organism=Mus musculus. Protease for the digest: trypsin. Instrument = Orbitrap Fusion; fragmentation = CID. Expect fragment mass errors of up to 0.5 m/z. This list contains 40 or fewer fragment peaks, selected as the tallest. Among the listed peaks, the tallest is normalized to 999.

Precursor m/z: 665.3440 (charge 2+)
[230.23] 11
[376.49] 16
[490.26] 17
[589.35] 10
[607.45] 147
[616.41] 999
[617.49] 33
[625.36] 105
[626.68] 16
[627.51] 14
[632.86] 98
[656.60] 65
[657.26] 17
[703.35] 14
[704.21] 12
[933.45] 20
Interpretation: (+229.16)-S(+79.97)TENVNK(+229.16)
ID confidence: good
Also possible: (+229.16)-ST(+79.97)ENVNK(+229.16) (speculative)
Too few site-determining ions to place the modification firmly.
PTMs: a TMT 6/10/11-plex tag on the N-terminus, phosphorylation on S1 and a TMT 6/10/11-plex tag on K7; Calculated mass: 1328.6743 Da; Error: -0.6 ppm; Bonds covered: 2 of 6; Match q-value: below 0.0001; Protein match: Rho GTPase-activating protein 12 (Arhgap12, Q8C0D4); Residues: 101-107; Organism: Mus musculus; Neutral mass: 1328.673 Da; Residues the ladder does not order: S1-N4, N6-K7
Identified fragments (best match): y2 490.26; y3 589.35; precursor-H3PO4 2+ 616.41